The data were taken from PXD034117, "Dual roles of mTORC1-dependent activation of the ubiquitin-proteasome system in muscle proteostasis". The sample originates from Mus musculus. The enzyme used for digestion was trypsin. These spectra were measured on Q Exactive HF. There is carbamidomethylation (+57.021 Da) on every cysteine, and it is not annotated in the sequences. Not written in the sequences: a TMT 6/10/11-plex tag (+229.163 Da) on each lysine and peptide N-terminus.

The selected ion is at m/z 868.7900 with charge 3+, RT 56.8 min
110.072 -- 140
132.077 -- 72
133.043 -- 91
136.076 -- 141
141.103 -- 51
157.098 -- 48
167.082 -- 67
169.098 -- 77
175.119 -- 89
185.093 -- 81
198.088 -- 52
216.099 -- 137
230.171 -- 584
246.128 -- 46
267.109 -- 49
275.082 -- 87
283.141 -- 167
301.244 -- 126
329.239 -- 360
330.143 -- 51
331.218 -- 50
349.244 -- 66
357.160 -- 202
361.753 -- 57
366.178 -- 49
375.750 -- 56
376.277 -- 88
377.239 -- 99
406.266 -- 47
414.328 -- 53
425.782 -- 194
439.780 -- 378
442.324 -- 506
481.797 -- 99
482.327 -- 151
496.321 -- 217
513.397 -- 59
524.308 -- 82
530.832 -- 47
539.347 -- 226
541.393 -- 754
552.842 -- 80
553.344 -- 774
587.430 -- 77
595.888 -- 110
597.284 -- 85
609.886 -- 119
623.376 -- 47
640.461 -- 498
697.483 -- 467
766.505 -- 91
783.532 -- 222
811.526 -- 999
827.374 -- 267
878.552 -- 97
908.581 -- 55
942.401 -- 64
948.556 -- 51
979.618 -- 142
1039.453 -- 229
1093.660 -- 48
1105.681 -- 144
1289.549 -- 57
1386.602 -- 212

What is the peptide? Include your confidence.
KYQLNLPSYPDTECVYR - 0.99

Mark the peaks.
175.119 y(1); 597.284 y(4); 827.374 y(6); 942.401 y(7); 1039.453 y(8); 1289.549 y(10); 1386.602 y(11); 587.430 b(1); 375.750 b(2) 2+; 878.552 b(3); 439.780 b(3) 2+; 496.321 b(4) 2+; 1105.681 b(5); 553.344 b(5) 2+; 609.886 b(6) 2+; 133.043 C(cam) immonium; 136.076 Y immonium; 230.171 tag ion

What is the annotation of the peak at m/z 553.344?
The peak at m/z 553.344 is b(5) 2+: the first 5 residues (KYQLN), charge 2+.